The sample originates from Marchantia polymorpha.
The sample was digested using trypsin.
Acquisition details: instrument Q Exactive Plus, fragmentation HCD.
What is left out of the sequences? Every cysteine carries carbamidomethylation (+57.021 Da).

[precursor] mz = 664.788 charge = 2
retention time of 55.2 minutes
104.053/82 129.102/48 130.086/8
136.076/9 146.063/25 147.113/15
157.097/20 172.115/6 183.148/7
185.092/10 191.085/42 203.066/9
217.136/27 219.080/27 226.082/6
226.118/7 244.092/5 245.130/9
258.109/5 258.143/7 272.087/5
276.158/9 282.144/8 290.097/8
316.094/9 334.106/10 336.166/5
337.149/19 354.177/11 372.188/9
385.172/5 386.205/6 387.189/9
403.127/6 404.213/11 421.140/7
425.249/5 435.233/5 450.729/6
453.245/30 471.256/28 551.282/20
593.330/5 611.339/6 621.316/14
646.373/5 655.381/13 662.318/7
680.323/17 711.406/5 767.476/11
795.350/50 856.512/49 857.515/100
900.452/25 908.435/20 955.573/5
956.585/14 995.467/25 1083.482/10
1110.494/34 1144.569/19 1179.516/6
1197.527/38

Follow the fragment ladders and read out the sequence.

The uncharged mass of the precursor at m/z 664.788 (2+) is 1327.561 Da.

From the C-terminus, the y series, with water plus one proton (19.018) as its origin:
y1 147.113: +128.095 = K
y2 276.158: +129.045 = E
y3 404.213: +128.055 = Q
y4 551.282: +147.069 = F
y5 680.323: +129.041 = E
y6 795.350: +115.027 = D
y7 908.435: +113.085 = L/I
y8 995.467: +87.032 = S
y9 1110.494: +115.027 = D
y10 1197.527: +87.033 = S
Remaining mass between the last y ion and MH+: 131.04 = M

b series, read from the N-terminus, beginning at a proton (1.007):
b2 219.080: +218.073 = possibly A + M(+15.99), or M + S (order not shown)
b3 334.106: +115.026 = D
b4 421.140: +87.034 = S

Matched to MSDSLDEFQEK, 1327.560 Da calc. Caveat: nothing in these steps tells L from I.

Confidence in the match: 0.99
Matched peaks: 104.053 = M immonium | 129.102 = y1-H2O | 130.086 = y1-NH3 | 147.113 = y1 | 191.085 = a2 | 203.066 = internal-SD | 219.080 = b2 | 258.109 = internal-QE | 258.143 = y2-H2O | 272.087 = internal-SDS-H2O | 276.158 = y2 | 290.097 = internal-SDS | 316.094 = b3-H2O | 334.106 = b3 | 386.205 = y3-H2O | 387.189 = y3-NH3 | 403.127 = b4-H2O | 404.213 = y3 | 421.140 = b4 | 551.282 = y4 | 662.318 = y5-H2O | 680.323 = y5 | 795.350 = y6 | 908.435 = y7 | 995.467 = y8 | 1110.494 = y9 | 1179.516 = y10-H2O | 1197.527 = y10
Probably co-isolated: ENKVPIAESLVK [z=2] - 244.092 = b2 | 372.188 = b3 | 471.256 = b4 | 646.373 = y6 | 856.512 = y8